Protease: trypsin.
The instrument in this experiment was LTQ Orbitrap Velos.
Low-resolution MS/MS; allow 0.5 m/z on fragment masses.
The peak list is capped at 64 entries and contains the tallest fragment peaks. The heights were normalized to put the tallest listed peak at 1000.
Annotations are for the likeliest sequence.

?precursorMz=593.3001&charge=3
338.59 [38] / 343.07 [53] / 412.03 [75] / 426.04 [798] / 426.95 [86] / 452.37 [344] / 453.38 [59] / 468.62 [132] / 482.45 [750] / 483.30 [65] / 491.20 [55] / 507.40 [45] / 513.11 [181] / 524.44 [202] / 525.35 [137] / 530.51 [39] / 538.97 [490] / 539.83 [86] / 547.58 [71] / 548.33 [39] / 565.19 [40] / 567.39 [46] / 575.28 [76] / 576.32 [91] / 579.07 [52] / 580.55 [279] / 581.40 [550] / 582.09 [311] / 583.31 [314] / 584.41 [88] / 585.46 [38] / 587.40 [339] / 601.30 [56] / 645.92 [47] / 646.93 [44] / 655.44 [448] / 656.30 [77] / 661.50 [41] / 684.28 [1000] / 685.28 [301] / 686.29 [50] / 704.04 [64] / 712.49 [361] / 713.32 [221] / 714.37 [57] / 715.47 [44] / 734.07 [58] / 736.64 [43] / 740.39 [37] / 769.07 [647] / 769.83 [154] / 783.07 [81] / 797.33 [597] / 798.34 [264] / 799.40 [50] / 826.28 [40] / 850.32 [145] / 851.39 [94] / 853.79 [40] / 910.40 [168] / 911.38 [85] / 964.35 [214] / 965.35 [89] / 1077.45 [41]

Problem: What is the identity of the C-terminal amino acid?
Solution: The residue is arginine (R).

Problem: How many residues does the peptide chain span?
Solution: 14 amino acid residues.

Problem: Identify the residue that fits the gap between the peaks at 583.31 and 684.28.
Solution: A difference of 100.97 is observed; it matches threonine (T), residue mass 101.05.

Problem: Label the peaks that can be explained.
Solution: 452.37 is y3, 583.31 is y4, 684.28 is y5, 797.33 is y6, 910.40 is y7, 524.44 is y8 2+, 580.55 is y9 2+, 655.44 is y10 2+, 712.49 is y11 2+, 769.07 is y12 2+, 513.11 is y12 3+, 491.20 is b8 2+, 565.19 is y4-H2O, 601.30 is b5-NH3, 850.32 is b7-H2O, 482.45 is b8-H2O 2+, 538.97 is b9-H2O 2+, 587.40 is precursor-H2O 3+, 453.38 is y3 M+1, 584.41 is y4 M+1, 685.28 is y5 M+1, 798.34 is y6 M+1, 851.39 is b7-H2O M+1, 911.38 is y7 M+1

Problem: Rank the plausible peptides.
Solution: QLLNC(mmts)LHIITMYNR
Reliability: 99%

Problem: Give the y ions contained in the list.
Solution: y3, y4, y5, y6, y7, y8, y9, y10, y11 and y12.

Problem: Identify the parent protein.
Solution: Alpha-1,4 glucan phosphorylase (BEMITA_LOCUS5822, A0A7S5LJY3), residues 577 to 590.

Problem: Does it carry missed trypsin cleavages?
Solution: It has none.

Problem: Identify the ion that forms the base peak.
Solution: The peak at m/z 684.28 belongs to y5, i.e. the last 5 residues (TMYNR), charge 1+.